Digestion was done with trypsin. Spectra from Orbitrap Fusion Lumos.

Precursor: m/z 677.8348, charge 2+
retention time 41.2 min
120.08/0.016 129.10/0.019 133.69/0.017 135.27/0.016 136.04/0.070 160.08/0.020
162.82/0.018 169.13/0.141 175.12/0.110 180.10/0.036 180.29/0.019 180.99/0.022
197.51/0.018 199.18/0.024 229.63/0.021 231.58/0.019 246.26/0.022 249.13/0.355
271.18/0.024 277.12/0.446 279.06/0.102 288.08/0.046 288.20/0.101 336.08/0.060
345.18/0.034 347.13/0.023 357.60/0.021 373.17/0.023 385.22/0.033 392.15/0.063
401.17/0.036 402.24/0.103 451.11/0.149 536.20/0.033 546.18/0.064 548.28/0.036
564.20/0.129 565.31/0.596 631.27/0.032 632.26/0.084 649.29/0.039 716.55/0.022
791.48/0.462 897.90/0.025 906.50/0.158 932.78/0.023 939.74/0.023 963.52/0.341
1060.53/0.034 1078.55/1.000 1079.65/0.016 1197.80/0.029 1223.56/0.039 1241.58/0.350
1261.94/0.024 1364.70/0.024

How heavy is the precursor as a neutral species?
That works out to 1353.655 Da: (m/z − 1.00728) × 2.

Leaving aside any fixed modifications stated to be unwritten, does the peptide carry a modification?
Modified: yes (dioxidation on M2).

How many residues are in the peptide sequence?
Residues: 11.

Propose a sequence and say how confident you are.
LM[Dioxidation]DGDLIYNLR
How sure: 0.90

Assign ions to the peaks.
y1 at 175.12 | a2 at 249.13 | y2-NH3 at 271.18 | b2 at 277.12 | int M[Dioxidation]D at 279.06 | int DGD at 288.08 | y2 at 288.20 | int M[Dioxidation]DG at 336.08 | y3-NH3 at 385.22 | b3 at 392.15 | int DGDL at 401.17 | y3 at 402.24 | int M[Dioxidation]DGD at 451.11 | a5 at 536.20 | b5-H2O at 546.18 | y4-NH3 at 548.28 | b5 at 564.20 | y4 at 565.31 | y6 at 791.48 | y7 at 906.50 | y8 at 963.52 | y9-H2O at 1060.53 | y9 at 1078.55 | y10-H2O at 1223.56 | y10 at 1241.58

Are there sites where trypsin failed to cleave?
None.